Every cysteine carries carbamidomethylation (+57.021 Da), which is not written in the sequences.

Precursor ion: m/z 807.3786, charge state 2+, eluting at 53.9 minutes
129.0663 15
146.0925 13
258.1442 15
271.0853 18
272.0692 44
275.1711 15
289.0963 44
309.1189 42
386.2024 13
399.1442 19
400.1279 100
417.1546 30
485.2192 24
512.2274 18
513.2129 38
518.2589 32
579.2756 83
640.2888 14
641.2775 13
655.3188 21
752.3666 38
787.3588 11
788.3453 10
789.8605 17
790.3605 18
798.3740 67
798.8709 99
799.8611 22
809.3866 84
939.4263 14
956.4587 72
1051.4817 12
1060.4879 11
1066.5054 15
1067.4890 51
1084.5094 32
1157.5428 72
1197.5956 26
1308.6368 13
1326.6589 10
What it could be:
* QCQIQFGPHNEQK | 0.99
Precursor error: +0.6 ppm
Backbone bonds with an ion: 9 of 12
Species: Homo sapiens
Peak assignments:
275.1711	y2
518.2589	y4
655.3188	y5
752.3666	y6
809.3866	y7
956.4587	y8
1084.5094	y9
1197.5956	y10
289.0963	b2
417.1546	b3
258.1442	y2-NH3
386.2024	y3-H2O
939.4263	y8-NH3
1066.5054	y9-H2O
1067.4890	y9-NH3
1308.6368	y11-NH3
271.0853	b2-H2O
272.0692	b2-NH3
399.1442	b3-H2O
400.1279	b3-NH3
512.2274	b4-H2O
513.2129	b4-NH3
640.2888	b5-H2O
641.2775	b5-NH3
787.3588	b6-H2O
788.3453	b6-NH3
798.3740	parent-H2O^2
798.8709	parent-NH3^2

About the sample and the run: The sample material stems from Homo sapiens. Conditions of this sample: material: peripheral blood mononuclear cell nuclear extract; treatment: none (nuclear proteome); extract: nuclear extract, FASP digest; method: label-free, SAX fractionation; fraction: SAX pH 11. The peptide ions were fragmented by HCD.